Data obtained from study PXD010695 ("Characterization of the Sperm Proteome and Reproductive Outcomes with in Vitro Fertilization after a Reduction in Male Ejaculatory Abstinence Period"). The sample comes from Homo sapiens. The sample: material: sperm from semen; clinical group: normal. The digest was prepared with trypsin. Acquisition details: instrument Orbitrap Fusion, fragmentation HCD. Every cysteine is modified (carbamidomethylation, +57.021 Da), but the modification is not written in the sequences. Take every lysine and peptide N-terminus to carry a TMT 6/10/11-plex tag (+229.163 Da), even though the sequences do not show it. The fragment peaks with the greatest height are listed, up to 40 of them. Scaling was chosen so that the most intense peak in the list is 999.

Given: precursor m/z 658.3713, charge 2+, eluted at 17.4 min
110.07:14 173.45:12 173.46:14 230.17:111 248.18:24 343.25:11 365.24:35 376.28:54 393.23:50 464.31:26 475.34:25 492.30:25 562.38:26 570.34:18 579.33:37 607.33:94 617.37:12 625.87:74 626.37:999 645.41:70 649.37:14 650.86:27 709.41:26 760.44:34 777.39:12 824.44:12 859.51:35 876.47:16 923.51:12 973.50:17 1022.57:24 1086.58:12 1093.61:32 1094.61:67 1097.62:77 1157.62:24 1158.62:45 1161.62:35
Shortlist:
#1 YVDM[Oxidation]SVK | 99%
Modified residues: oxidation on M4
Molecular formula: C53[13C]8H100N10[15N]2O17S
Cleavages seen: 6 of 6
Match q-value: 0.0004
From protein: ATP synthase peripheral stalk subunit OSCP, mitochondrial (ATP5PO, P48047)
Location: 193-199
Protein's organism: Homo sapiens
Neutral mass: 1314.728 Da
Order not fixed by the main ion series: none
Fragment annotation:
| m/z | ion |
|---|---|
| 376.28 | y1 |
| 475.34 | y2 |
| 562.38 | y3 |
| 709.41 | y4 |
| 824.44 | y5 |
| 923.51 | y6 |
| 393.23 | b1 |
| 492.30 | b2 |
| 607.33 | b3 |
| 645.41 | y4-CH4SO |
| 760.44 | y5-CH4SO |
| 859.51 | y6-CH4SO |
| 777.39 | b5-CH4SO |
| 876.47 | b6-CH4SO |
| 365.24 | a1 |
| 464.31 | a2 |
| 579.33 | a3 |
| 626.37 | prec-CH4SO 2+ |
| 649.37 | prec-H2O 2+ |
| 230.17 | cleaved tag |